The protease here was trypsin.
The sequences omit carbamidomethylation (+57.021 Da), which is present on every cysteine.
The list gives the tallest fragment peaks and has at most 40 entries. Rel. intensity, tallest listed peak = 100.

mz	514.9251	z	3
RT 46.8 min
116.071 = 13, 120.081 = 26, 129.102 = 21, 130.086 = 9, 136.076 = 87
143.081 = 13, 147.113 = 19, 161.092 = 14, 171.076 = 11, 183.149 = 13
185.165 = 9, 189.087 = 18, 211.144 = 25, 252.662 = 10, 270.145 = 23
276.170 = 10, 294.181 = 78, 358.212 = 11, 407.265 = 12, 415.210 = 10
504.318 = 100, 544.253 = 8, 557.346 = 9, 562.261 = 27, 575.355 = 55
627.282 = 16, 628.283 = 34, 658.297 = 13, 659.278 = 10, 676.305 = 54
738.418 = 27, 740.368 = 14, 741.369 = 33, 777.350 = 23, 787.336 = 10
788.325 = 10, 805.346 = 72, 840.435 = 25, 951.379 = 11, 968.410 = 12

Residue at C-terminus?
Residue: lysine (K).

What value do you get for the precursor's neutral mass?
1541.753 Da. Working: subtract the proton mass 1.00728 from the m/z, then multiply by 3.

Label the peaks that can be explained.
504.318 [y4], 136.076 [imm(Y)], 294.181 [y2], 805.346 [b6], 575.355 [y5], 676.305 [b5], 738.418 [y6], 562.261 [b4], 120.081 [imm(F)], 211.144 [internal PL], 777.350 [a6], 129.102 [y1-H2O], 147.113 [y1], 658.297 [b5-H2O], 183.149 [internal PL-CO], 968.410 [b7], 407.265 [y3], 951.379 [b7-NH3], 358.212 [internal PLF], 788.325 [b6-NH3], 415.210 [b3-H2O], 276.170 [y2-H2O], 659.278 [b5-NH3], 252.662 [y4 2+], 787.336 [b6-H2O], 130.086 [y1-NH3], 544.253 [b4-H2O]

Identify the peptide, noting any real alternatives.
ERFENEYAPLFK (99%)